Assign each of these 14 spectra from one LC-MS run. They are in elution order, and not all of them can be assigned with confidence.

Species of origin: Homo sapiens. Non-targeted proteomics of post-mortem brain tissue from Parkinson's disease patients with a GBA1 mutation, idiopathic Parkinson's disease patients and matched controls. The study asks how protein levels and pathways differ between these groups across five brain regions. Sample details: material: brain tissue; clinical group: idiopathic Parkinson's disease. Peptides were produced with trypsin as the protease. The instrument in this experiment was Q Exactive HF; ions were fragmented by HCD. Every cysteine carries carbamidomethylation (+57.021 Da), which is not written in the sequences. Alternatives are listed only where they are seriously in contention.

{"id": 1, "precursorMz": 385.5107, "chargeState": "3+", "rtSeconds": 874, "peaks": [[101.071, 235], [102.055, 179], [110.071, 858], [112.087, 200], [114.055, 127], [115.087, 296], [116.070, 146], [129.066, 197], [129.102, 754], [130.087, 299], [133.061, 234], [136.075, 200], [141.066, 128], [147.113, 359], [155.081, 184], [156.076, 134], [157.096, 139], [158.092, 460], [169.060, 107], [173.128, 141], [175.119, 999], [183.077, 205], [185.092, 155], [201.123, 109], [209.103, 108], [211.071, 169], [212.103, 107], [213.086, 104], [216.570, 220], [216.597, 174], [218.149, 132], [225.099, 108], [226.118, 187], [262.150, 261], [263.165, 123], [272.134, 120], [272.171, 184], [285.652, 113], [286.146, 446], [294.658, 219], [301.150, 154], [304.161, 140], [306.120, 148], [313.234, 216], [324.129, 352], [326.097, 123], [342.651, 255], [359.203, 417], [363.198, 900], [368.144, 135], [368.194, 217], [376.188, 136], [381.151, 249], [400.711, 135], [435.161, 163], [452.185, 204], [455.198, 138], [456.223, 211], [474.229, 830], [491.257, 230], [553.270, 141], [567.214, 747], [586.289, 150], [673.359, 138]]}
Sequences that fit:
#1 DQHADPQTSR	99%
Error: -0.8 ppm; Share of listed intensity explained: 51%; Cleavages seen: 8 of 9; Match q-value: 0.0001; Precursor neutral mass: 1153.510 Da
Fragment annotation:
175.119 → y1
262.150 → y2
363.198 → y3
491.257 → y4
294.658 → y5^2
456.223 → y8^2
381.151 → b3
452.185 → b4
567.214 → b5
158.092 → y1-NH3
474.229 → y4-NH3
285.652 → y5-H2O^2
286.146 → y5-NH3^2
435.161 → b4-NH3
185.092 → int DP-CO
209.103 → int HA
213.086 → int DP
226.118 → int PQ
324.129 → int HAD
101.071 → imm Q
110.071 → imm H
112.087 → imm R-NH3

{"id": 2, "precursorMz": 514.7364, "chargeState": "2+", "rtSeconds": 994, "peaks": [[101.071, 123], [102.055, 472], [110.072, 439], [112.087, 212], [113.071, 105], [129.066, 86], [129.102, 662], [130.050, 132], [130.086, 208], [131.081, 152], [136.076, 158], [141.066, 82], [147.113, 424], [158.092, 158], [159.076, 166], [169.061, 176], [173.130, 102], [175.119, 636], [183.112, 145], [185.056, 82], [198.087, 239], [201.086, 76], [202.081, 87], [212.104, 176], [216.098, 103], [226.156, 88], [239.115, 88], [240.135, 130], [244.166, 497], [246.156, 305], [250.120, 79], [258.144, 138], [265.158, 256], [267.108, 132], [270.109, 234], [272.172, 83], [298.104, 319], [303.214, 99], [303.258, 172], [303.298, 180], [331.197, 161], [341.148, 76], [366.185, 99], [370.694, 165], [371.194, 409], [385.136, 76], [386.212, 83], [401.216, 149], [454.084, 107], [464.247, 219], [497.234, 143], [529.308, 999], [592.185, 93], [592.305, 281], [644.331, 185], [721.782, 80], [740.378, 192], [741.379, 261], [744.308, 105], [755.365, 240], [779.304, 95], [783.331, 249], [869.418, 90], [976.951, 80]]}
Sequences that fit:
#1 [-17.0265]-QGESDPERK	99%
Error: +1.2 ppm; Share of listed intensity explained: 36%; Cleavages seen: 6 of 8; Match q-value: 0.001; Precursor neutral mass: 1027.458 Da
Fragment annotation:
147.113 → y1
303.214 → y2
529.308 → y4
265.158 → y4^2
644.331 → y5
366.185 → y6^2
169.061 → b2
298.104 → b3
385.136 → b4
129.102 → y1-H2O
130.086 → y1-NH3
141.066 → a2
270.109 → a3
101.071 → imm Q
102.055 → imm E
112.087 → imm R-NH3

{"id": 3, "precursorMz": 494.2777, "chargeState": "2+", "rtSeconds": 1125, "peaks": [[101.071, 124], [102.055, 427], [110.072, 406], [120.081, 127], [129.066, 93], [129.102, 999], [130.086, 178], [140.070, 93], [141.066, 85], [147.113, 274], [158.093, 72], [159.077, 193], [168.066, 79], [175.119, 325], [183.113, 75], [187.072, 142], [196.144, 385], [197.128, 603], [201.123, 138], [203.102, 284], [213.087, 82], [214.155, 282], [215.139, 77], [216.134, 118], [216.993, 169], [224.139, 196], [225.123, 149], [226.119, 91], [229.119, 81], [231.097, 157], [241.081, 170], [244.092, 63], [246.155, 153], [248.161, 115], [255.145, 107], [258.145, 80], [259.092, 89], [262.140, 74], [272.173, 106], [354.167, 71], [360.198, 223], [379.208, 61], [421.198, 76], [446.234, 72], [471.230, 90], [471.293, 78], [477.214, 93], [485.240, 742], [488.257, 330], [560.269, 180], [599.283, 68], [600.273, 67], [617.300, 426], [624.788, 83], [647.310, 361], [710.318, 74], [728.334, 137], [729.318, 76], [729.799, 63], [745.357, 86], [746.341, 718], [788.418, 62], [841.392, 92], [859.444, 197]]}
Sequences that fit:
#1 KSDVSPQVK	75%
Precursor neutral mass: 986.541 Da
Fragment annotation:
147.113 → y1
471.293 → y4
859.444 → y8
216.134 → b2
129.102 → y1-H2O
130.086 → y1-NH3
101.071 → imm Q
Likely interfering peptide: QLEEQNAR (2+, m/z 494.25): y1 175.119, y2 246.155, y3 360.198, y4 488.257, y5 617.300, y6 746.341

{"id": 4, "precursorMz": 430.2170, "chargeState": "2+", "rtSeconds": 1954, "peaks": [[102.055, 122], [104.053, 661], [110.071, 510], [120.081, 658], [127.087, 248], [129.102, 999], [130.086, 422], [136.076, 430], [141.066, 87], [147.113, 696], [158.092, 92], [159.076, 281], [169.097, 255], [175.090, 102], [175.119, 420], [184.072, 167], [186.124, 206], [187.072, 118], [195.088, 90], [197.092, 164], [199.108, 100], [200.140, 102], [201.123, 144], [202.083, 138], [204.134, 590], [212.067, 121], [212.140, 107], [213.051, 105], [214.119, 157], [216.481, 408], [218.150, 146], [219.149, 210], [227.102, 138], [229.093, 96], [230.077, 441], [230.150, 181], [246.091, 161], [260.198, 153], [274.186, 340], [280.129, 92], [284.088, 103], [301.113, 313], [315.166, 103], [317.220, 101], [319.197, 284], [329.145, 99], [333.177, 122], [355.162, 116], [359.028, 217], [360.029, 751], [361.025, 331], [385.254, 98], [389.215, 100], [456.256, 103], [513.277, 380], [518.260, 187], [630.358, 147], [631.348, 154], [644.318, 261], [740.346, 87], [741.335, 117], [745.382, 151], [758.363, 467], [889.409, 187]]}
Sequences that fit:
#1 NNIEDVR	90%
Error: -0.1 ppm; Share of listed intensity explained: 11%; Cleavages seen: 6 of 6; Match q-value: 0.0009; Precursor neutral mass: 858.419 Da
Fragment annotation:
175.119 → y1
274.186 → y2
389.215 → y3
518.260 → y4
631.348 → y5
745.382 → y6
229.093 → b2
158.092 → y1-NH3
212.067 → b2-NH3
102.055 → imm E
Likely interfering peptide: VNDAMNMGHTAK (3+, m/z 430.20): y1 147.113, b2 214.119, y2 218.150, y3 319.197, b3 329.145, y4 456.256, y5 513.277, y6 644.318, y7 758.363

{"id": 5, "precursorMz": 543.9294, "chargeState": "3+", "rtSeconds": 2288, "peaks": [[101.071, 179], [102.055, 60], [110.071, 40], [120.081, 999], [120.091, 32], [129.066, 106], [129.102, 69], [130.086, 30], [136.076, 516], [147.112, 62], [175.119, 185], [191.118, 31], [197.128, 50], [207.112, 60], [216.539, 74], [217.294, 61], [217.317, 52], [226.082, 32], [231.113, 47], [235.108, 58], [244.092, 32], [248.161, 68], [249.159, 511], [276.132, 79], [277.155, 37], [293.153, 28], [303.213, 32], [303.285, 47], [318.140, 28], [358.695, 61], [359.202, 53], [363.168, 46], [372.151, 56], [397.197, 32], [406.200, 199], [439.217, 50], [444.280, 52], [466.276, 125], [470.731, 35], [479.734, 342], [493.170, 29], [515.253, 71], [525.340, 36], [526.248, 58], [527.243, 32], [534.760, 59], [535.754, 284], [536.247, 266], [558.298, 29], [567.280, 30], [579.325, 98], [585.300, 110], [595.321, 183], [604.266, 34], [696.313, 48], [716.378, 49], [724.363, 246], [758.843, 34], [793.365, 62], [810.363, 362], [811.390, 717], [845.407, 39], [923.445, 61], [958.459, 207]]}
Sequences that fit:
#1 KGSSDELQAEPEPSR	90%
Error: +1.3 ppm; Share of listed intensity explained: 9%; Cleavages seen: 5 of 14; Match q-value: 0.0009; Precursor neutral mass: 1628.766 Da
Fragment annotation:
175.119 → y1
359.202 → y3
585.300 → y5
293.153 → y5^2
604.266 → b6
845.407 → b8
567.280 → y5-H2O
101.071 → imm Q
102.055 → imm E
Likely interfering peptide: GAFSEEYKR (2+, m/z 543.77): b2 129.066, b3 276.132, y2 303.213, b4 363.168, y3 466.276, y4 595.321, y5 724.363, y6 811.390, y7 958.459

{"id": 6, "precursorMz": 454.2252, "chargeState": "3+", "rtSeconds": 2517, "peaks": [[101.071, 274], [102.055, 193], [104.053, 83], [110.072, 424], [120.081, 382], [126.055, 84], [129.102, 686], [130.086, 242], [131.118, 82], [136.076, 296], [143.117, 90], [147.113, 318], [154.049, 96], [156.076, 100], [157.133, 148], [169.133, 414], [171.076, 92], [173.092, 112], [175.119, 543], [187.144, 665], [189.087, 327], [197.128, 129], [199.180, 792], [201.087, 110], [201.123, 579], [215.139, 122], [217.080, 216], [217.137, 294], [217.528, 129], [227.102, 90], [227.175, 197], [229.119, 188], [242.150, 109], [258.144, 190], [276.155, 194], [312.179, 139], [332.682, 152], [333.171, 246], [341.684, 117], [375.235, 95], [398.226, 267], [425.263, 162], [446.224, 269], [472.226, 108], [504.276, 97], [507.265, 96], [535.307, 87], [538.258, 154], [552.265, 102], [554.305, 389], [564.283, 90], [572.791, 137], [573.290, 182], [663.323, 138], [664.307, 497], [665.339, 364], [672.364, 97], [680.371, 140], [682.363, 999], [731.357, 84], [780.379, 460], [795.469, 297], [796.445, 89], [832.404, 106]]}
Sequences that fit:
#1 SEAIQTSHFQGR	90%
Error: +0.5 ppm; Share of listed intensity explained: 21%; Cleavages seen: 5 of 11; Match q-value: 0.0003; Precursor neutral mass: 1359.654 Da
Fragment annotation:
175.119 → y1
507.265 → y4
731.357 → y6
832.404 → y7
572.791 → y10^2
217.080 → b2
472.226 → y8-NH3^2
564.283 → y10-NH3^2
189.087 → a2
101.071 → imm Q
102.055 → imm E
110.072 → imm H
120.081 → imm F
573.290 → y10^2 iso1

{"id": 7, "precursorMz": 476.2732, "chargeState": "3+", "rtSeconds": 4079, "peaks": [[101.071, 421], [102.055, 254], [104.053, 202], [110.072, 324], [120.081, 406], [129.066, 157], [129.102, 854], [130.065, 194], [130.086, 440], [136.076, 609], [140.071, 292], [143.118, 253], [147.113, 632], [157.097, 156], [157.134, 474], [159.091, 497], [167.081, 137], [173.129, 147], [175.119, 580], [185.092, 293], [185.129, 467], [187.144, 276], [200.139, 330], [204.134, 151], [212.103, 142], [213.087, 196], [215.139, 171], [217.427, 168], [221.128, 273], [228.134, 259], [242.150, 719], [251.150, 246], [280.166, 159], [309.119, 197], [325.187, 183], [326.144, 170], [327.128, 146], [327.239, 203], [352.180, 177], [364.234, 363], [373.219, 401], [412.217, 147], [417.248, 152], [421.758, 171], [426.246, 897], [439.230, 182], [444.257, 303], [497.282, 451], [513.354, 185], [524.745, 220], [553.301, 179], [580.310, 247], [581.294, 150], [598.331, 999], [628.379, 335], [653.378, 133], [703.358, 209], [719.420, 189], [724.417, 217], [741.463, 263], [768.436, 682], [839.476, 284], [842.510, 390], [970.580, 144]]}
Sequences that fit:
#1 QTNIQTLDRPIK	99%
Error: +2.7 ppm; Share of listed intensity explained: 23%; Cleavages seen: 5 of 11; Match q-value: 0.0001; Precursor neutral mass: 1425.798 Da
Fragment annotation:
147.113 → y1
513.354 → y4
628.379 → y5
741.463 → y6
842.510 → y7
421.758 → y7^2
129.102 → y1-H2O
130.086 → y1-NH3
212.103 → b2-H2O
213.087 → b2-NH3
326.144 → b3-H2O
327.128 → b3-NH3
439.230 → b4-H2O
101.071 → a1

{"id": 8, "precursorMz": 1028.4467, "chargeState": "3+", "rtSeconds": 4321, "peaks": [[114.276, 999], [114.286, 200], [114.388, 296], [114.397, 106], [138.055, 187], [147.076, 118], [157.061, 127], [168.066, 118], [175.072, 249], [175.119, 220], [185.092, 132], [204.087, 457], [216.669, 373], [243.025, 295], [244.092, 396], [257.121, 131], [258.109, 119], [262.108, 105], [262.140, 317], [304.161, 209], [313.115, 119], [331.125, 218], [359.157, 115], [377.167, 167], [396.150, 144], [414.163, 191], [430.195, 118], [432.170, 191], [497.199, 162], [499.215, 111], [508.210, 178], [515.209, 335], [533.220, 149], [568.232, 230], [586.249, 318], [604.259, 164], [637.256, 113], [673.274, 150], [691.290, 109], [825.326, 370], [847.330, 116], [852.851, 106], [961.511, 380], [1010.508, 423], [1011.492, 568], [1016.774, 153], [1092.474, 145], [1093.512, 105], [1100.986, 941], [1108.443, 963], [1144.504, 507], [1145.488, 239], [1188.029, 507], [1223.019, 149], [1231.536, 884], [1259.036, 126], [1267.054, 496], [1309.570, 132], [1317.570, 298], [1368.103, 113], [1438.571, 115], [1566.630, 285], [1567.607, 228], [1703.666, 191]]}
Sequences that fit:
#1 SSSSTTASSSPSTVIHGANSEPADSTEMDDK	99%
Error: +0.8 ppm; Share of listed intensity explained: 53%; Cleavages seen: 18 of 30; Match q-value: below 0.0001; Precursor neutral mass: 3082.318 Da
Fragment annotation:
262.140 → y2
377.167 → y3
508.210 → y4
637.256 → y5
825.326 → y7
1108.443 → y10
1438.571 → y13
1566.630 → y15
1703.666 → y16
1100.986 → y21^2
1144.504 → y22^2
1188.029 → y23^2
1231.536 → y24^2
1267.054 → y25^2
1317.570 → y26^2
1368.103 → y27^2
175.072 → b2
262.108 → b3
359.157 → y3-H2O
497.199 → y9-H2O^2
1092.474 → y21-NH3^2
1223.019 → y24-NH3^2
157.061 → b2-H2O
244.092 → b3-H2O
331.125 → b4-H2O
432.170 → b5-H2O
533.220 → b6-H2O
604.259 → b7-H2O
691.290 → b8-H2O
147.076 → a2
185.092 → int SP

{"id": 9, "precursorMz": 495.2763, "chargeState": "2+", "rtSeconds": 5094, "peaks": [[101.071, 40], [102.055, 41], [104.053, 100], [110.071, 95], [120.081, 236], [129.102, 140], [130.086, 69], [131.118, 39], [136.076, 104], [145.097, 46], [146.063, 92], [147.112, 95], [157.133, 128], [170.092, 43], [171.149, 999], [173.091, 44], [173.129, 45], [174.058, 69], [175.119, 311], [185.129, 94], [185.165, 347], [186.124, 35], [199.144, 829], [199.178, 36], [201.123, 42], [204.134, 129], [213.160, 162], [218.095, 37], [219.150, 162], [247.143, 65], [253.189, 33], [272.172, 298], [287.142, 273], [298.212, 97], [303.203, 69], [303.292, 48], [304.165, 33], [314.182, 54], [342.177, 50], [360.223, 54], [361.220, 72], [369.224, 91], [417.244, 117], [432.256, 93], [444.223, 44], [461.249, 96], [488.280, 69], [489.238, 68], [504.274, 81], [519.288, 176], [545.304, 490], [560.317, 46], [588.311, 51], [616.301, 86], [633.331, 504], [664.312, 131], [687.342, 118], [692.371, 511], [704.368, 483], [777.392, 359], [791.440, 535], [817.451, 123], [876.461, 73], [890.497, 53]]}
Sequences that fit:
#1 IVLCTLDR	90%
Error: +0.5 ppm; Share of listed intensity explained: 14%; Cleavages seen: 5 of 7; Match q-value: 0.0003; Precursor neutral mass: 988.538 Da
Fragment annotation:
175.119 → y1
504.274 → y4
664.312 → y5
777.392 → y6
876.461 → y7
213.160 → b2
185.165 → a2
Likely interfering peptide: VVVFGAGGVGK (2+, m/z 495.29): y1 147.112, b2 199.144, y2 204.134, b3 298.212, y3 303.203, y4 360.223, y5 417.244, y6 488.280, y7 545.304, y8 692.371, y9 791.440

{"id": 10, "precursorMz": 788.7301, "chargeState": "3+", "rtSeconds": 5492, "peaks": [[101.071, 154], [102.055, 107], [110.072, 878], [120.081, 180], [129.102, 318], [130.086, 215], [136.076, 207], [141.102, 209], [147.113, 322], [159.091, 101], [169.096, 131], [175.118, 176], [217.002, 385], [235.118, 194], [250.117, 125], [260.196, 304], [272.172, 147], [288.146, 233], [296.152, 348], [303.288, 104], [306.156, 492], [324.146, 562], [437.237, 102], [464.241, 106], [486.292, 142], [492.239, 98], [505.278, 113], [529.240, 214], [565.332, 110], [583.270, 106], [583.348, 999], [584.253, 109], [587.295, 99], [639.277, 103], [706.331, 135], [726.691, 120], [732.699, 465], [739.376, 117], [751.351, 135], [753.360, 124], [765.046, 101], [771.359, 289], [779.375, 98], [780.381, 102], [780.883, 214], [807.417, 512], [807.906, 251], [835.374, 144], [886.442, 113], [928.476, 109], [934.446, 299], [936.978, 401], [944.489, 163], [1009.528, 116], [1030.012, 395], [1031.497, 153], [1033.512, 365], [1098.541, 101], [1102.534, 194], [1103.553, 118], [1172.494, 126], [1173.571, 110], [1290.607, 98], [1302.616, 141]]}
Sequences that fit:
#1 APHWTSAPLTEASAHSHPPEIK	99%
Error: +1.1 ppm; Share of listed intensity explained: 63%; Cleavages seen: 13 of 21; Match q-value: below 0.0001; Precursor neutral mass: 2363.168 Da
Fragment annotation:
147.113 → y1
260.196 → y2
486.292 → y4
583.348 → y5
944.489 → y8
587.295 → y11^2
807.417 → y15^2
886.442 → y17^2
936.978 → y18^2
1030.012 → y19^2
1098.541 → y20^2
732.699 → y20^3
765.046 → y21^3
169.096 → b2
306.156 → b3
492.239 → b4
751.351 → b7
779.375 → b15^2
129.102 → y1-H2O
130.086 → y1-NH3
565.332 → y5-H2O
464.241 → y8-NH3^2
928.476 → y18-NH3^2
288.146 → b3-H2O
1173.571 → b11-H2O
141.102 → a2
235.118 → int PH
296.152 → int HW-CO
324.146 → int HW
437.237 → int PPEI
102.055 → imm E
110.072 → imm H
159.091 → imm W

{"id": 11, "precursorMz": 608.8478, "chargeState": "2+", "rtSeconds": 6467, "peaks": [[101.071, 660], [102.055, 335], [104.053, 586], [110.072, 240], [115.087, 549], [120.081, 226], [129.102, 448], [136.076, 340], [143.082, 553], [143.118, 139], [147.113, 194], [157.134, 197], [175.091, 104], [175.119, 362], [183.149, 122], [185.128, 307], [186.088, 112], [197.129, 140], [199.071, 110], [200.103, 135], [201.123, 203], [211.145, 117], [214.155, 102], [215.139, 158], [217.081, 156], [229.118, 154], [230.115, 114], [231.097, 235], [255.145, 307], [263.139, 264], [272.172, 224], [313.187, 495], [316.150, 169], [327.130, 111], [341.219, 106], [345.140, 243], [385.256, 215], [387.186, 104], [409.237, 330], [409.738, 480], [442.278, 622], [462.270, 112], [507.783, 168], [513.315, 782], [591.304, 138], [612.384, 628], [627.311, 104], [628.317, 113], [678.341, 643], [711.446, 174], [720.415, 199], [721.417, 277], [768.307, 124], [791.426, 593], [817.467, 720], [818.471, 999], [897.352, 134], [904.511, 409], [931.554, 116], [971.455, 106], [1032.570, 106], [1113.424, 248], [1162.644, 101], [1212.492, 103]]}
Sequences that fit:
#1 LAQLLSEVSTR	99%
Error: -1.0 ppm; Share of listed intensity explained: 26%; Cleavages seen: 7 of 10; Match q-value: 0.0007; Precursor neutral mass: 1215.681 Da
Fragment annotation:
175.119 → y1
462.270 → y4
591.304 → y5
678.341 → y6
791.426 → y7
904.511 → y8
1032.570 → y9
185.128 → b2
313.187 → b3
507.783 → y9-H2O^2
157.134 → a2
316.150 → int SEV
101.071 → imm Q
102.055 → imm E
Likely interfering peptide: GQDHCGIESEVVAGIPR (3+, m/z 608.63): b2 186.088, y2 272.172, y3 385.256, y4 442.278, y5 513.315, y6 612.384, y7 711.446, b7 768.307, b8 897.352, b10 1113.424, b11 1212.492

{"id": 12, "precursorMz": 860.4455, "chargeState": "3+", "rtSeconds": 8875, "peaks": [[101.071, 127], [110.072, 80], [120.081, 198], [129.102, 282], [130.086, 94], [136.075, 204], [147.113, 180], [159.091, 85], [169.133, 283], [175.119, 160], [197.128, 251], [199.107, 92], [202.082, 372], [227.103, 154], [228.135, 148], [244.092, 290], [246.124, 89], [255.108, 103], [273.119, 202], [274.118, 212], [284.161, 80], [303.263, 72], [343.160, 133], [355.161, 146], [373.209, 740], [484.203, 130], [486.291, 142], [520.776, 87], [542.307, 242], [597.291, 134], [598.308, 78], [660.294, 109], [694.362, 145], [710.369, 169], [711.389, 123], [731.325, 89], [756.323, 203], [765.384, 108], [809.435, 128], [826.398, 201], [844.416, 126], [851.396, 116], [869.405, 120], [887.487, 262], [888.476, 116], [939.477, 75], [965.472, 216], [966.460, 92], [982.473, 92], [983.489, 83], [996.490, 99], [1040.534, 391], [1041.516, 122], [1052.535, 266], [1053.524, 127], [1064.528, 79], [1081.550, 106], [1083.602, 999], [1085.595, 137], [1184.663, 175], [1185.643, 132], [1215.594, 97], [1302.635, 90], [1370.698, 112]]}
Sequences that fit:
#1 NSAPEQELLVQDATPVSNSLLPEK	99%
Error: +0.8 ppm; Share of listed intensity explained: 63%; Cleavages seen: 13 of 23; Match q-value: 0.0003; Precursor neutral mass: 2578.315 Da
Fragment annotation:
147.113 → y1
373.209 → y3
486.291 → y4
887.487 → y8
1083.602 → y10
542.307 → y10^2
1184.663 → y11
1370.698 → y13
202.082 → b2
273.119 → b3
756.323 → b7
869.405 → b8
982.473 → b9
1081.550 → b10
129.102 → y1-H2O
130.086 → y1-NH3
255.108 → b3-H2O
851.396 → b8-H2O
965.472 → b9-NH3
1064.528 → b10-NH3
169.133 → int PV-CO
197.128 → int PV
199.107 → int TP
227.103 → int PE
228.135 → int VQ
244.092 → int QD
284.161 → int PVS
343.160 → int VQD
355.161 → int PEQ
484.203 → int PEQE
597.291 → int PEQEL
710.369 → int PEQELL
101.071 → imm Q

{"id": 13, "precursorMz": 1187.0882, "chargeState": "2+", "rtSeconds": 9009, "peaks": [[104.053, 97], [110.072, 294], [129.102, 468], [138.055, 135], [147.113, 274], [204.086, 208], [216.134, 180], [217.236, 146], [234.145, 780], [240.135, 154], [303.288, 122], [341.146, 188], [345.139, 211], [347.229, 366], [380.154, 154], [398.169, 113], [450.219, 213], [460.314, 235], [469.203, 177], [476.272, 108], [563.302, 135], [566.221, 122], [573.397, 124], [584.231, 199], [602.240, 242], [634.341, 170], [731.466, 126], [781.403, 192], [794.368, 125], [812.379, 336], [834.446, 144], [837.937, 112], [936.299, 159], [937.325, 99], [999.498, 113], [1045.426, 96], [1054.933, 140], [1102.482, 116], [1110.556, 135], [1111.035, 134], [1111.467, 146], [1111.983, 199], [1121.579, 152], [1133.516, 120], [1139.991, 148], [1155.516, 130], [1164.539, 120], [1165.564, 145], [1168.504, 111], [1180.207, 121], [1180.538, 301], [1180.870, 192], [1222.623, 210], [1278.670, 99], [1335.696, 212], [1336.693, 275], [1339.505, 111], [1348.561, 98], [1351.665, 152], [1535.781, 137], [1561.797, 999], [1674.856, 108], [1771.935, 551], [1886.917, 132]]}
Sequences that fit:
#1 EGATGADPLPLETSAESLALSESK	99%
Error: +1.0 ppm; Share of listed intensity explained: 52%; Cleavages seen: 12 of 23; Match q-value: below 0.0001; Precursor neutral mass: 2372.162 Da
Fragment annotation:
147.113 → y1
234.145 → y2
450.219 → y4
563.302 → y5
634.341 → y6
834.446 → y8
1121.579 → y11
1222.623 → y12
1351.665 → y13
1561.797 → y15
781.403 → y15^2
1674.856 → y16
837.937 → y16^2
1771.935 → y17
602.240 → b7
812.379 → b9
129.102 → y1-H2O
216.134 → y2-H2O
999.498 → y20-NH3^2
341.146 → b4-H2O
398.169 → b5-H2O
469.203 → b6-H2O
584.231 → b7-H2O
794.368 → b9-H2O
345.139 → int TGAD
Likely interfering peptide: KECENCDCLQGFQLTHSLGGGTGSGMGTLLISK (3+, m/z 1185.88): y3 347.229, y4 460.314, y5 573.397, y7 731.466, y14 1278.670, y15 1335.696

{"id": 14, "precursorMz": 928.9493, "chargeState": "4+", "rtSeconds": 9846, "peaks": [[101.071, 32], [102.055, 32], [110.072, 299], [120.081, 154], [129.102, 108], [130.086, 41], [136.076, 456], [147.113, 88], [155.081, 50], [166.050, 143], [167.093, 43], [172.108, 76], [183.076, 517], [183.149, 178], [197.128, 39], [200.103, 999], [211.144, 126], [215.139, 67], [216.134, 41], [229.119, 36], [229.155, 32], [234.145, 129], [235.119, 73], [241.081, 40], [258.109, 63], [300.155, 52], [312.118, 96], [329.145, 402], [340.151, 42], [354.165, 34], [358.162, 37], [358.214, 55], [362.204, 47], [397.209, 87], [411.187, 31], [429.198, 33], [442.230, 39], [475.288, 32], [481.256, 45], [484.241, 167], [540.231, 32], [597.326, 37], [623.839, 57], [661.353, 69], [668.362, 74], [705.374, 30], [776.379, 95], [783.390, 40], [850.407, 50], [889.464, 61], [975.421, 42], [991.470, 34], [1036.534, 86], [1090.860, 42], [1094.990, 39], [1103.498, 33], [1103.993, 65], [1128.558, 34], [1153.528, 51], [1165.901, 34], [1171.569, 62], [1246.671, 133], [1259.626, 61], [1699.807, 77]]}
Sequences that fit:
#1 VFPHPQDCAQHLMNGDTLSGVYPIFLNGELSQK	60%
Precursor neutral mass: 3711.768 Da
Fragment annotation:
147.113 → y1
362.204 → y3
475.288 → y4
661.353 → y6
481.256 → b4
1103.498 → b20^2
129.102 → y1-H2O
130.086 → y1-NH3
1094.990 → b20-NH3^2
300.155 → int GEL
358.214 → int PIF
101.071 → imm Q
102.055 → imm E
110.072 → imm H
120.081 → imm F
136.076 → imm Y
1103.993 → b20^2 iso1